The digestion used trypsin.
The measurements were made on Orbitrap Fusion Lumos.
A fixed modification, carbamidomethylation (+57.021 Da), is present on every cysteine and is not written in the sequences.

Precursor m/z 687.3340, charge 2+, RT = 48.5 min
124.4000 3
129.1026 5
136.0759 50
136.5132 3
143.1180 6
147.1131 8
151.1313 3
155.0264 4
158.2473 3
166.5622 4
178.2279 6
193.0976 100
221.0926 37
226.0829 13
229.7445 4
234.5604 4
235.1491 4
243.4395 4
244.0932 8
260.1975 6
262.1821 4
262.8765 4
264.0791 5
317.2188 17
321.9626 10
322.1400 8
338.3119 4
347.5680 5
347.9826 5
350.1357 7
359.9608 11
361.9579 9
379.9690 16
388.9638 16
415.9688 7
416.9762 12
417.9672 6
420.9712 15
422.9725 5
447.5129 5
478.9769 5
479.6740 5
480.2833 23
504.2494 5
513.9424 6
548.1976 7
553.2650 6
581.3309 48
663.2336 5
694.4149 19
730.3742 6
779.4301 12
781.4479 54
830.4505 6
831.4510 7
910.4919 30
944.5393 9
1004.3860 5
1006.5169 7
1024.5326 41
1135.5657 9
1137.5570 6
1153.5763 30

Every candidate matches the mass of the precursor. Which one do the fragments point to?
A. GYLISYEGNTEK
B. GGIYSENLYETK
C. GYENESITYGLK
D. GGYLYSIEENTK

Answer: C, GYENESITYGLK. Matched b and y ion counts: 3 for A, 1 for B, 12 for C and 1 for D.

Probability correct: 0.99
Fragment assignments:
ion	m/z
y1-H2O	129.1026
immonium Y	136.0759
y1	147.1131
a2	193.0976
b2	221.0926
int EN-H2O	226.0829
int EN	244.0932
y2	260.1975
y3	317.2188
a3	322.1400
b3	350.1357
y4	480.2833
y5	581.3309
b6-NH3	663.2336
y6	694.4149
y7	781.4479
y8	910.4919
y9-H2O	1006.5169
y9	1024.5326
y10-H2O	1135.5657
y10	1153.5763